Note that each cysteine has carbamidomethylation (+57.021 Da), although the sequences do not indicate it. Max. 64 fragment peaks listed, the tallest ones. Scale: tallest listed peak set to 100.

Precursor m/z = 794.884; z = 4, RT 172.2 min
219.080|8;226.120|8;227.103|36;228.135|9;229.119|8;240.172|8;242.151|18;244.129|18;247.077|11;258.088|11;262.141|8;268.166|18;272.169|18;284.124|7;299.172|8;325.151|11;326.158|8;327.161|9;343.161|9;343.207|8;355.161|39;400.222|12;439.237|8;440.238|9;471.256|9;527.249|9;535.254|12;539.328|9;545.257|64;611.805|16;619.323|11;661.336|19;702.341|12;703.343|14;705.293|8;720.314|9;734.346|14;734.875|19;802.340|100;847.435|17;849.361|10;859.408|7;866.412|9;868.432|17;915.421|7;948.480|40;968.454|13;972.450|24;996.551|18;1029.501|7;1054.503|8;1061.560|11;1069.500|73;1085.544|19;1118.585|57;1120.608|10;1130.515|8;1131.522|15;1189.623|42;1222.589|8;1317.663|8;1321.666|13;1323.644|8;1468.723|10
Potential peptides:
1. QCRDEGLIIHVFPSTPEQPGLPCPGEDK (prob. 0.90)
Mods: only the fixed ones
Formula: C137H214N38O45S2
Theoretical neutral mass: 3175.5067 Da
Intensity explained: 53%
Cleavages seen: 11 of 27
Source protein: Protein kinase C zeta type (PRKCZ, Q05513)
Location: 85-112
Organism: Homo sapiens
Ion assignments: 226.120 internal QP, 227.103 internal PE, 244.129 y2-H2O, 262.141 y2, 268.166 internal PGL, 284.124 internal PGE, 355.161 internal PEQ, 527.249 y5-H2O, 535.254 y10(2+), 545.257 y5, 611.805 b10(2+), 661.336 b11(2+), 703.343 b18(3+), 705.293 y6, 734.875 b12(2+), 802.340 y7, 868.432 b15-H2O(2+), 915.421 y8, 972.450 b8, 1054.503 b18(2+), 1069.500 y10, 1085.544 b9, 1222.589 b10, 1321.666 b11, 1468.723 b12

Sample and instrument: Derived from Homo sapiens. The sample: material: cell line; strain: COV318. Digestion enzyme: trypsin. For these spectra the fragmentation method was HCD.